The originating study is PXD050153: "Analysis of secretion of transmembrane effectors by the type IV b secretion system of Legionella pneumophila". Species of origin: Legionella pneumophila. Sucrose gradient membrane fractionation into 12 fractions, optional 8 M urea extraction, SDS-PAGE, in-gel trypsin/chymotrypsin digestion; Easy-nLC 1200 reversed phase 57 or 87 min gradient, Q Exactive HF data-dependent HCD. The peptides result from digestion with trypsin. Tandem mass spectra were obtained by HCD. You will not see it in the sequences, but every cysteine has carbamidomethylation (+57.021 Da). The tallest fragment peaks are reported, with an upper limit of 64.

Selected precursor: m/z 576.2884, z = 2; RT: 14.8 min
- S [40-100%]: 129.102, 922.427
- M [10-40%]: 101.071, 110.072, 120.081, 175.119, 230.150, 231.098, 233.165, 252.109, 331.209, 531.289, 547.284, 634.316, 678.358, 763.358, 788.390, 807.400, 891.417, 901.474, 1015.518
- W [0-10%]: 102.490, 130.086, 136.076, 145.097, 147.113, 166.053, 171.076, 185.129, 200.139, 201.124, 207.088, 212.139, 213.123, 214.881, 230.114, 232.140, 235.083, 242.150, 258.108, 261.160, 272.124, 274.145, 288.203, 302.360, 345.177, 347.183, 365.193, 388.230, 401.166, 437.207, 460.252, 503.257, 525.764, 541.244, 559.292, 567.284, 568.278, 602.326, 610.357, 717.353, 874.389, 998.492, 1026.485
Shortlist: {"TKDEFAEVGR": "99%"}
Molecular formula: C49H78N14O18 | Share of listed intensity explained: 38% | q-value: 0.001 | Residues whose order the peaks leave open: none
Annotation:
y1	175.119
y2	232.140
y3	331.209
y4	460.252
y5	531.289
y6	678.358
y7	807.400
y8	922.427
y9^2	525.764
b2	230.150
b3	345.177
b2-18	212.139
b2-17	213.123
precursor-18^2	567.284
Imm-F	120.081